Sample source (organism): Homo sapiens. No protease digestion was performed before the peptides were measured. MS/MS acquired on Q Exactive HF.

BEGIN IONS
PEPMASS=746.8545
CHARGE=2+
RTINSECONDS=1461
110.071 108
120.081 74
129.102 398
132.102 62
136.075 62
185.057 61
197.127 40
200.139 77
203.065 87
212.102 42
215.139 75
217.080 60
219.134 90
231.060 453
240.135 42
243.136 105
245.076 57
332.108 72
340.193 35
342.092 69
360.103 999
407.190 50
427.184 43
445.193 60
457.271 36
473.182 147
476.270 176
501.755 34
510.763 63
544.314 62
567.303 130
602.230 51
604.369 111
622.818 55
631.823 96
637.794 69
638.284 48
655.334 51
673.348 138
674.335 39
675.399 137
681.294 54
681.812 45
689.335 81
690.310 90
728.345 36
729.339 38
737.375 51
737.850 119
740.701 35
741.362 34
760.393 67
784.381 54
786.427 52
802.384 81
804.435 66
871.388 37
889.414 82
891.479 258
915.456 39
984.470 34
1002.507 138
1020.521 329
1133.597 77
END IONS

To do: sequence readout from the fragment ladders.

Precursor record: m/z 746.8545 | charge 2+ | neutral mass 1491.694 Da.

y ladder, read from the C-terminal end, beginning with water plus a proton (19.018):
y1 132.102: +113.084 = L/I
y2 219.134: +87.032 = S
y4 476.270: +257.136 = maybe A + W, or E + K, or R + T; order not shown
y5 604.369: +128.099 = K
y6 675.399: +71.030 = A
y7 804.435: +129.036 = E
y8 891.479: +87.044 = S
y9 1020.521: +129.042 = E
y10 1133.597: +113.076 = L/I
The last y ion falls 359.10 short of MH+, which corresponds to an unassigned stretch

The b-ion series, read from the N-terminus, with a start of 1.007 (one proton):
b2 231.060: +230.053 = tentatively D + D
b3 360.103: +129.043 = E
b4 473.182: +113.079 = L/I
b5 602.230: +129.048 = E

What the steps support is [230.053 Da]ELESEAK[257.136 Da]SL; they leave the rest open. L stands for leucine or isoleucine, which have the same mass.

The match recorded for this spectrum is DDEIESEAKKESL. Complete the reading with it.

The gap of 230.053 is DD, calculated 230.054.
The gap of 257.136 is KE, calculated 257.138.
Peptide mass: 1491.694 Da (calculated).

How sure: almost certain, 99%
Fragment ions:
* 132.102 = y1
* 219.134 = y2
* 476.270 = y4
* 604.369 = y5
* 675.399 = y6
* 804.435 = y7
* 891.479 = y8
* 1020.521 = y9
* 510.763 = y9^2+
* 1133.597 = y10
* 567.303 = y10^2+
* 631.823 = y11^2+
* 689.335 = y12^2+
* 231.060 = b2
* 360.103 = b3
* 473.182 = b4
* 602.230 = b5
* 637.794 = b11^2+
* 681.294 = b12^2+
* 786.427 = y7-18
* 1002.507 = y9-18
* 501.755 = y9-18^2+
* 622.818 = y11-18^2+
* 342.092 = b3-18
* 203.065 = a2
* 332.108 = a3
* 445.193 = a4
* 737.850 = prec-18^2+
* 200.139 = internal AK
* 215.139 = internal EI-28
* 217.080 = internal ES
* 243.136 = internal EI
* 245.076 = internal DE